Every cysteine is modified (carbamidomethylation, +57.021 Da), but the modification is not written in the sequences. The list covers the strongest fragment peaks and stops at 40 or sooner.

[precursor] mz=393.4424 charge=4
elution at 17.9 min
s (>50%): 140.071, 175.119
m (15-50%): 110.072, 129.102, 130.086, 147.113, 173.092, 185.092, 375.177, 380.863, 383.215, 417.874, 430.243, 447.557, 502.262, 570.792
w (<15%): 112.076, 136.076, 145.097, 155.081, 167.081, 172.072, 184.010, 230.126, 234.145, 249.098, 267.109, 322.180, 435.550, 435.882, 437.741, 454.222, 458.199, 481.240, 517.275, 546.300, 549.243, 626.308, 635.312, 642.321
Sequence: ETAEHENRELQSK
Chance of being right: 99%
Share of listed intensity explained: 41% | Backbone bonds with an ion: 8 of 12 | Organism: Homo sapiens | Observed mass: 1569.740 Da
Interpreted peaks: {"y1+": 147.113, "y2+": 234.145, "y7++": 437.741, "y8++": 502.262, "y9++": 570.792, "y9+++": 380.863, "y10++": 635.312, "y11+++": 447.557, "y12+++": 481.240, "y1-H2O+": 129.102, "y1-NH3+": 130.086, "y3-NH3++": 173.092, "y10-H2O++": 626.308, "Imm-H": 110.072}

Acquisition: Species: Homo sapiens. Sample conditions: material: high-grade serous ovarian tumour tissue; clinical group: high-grade serous ovarian cancer. The proteins had been digested by trypsin. MS2 fragmentation method: HCD.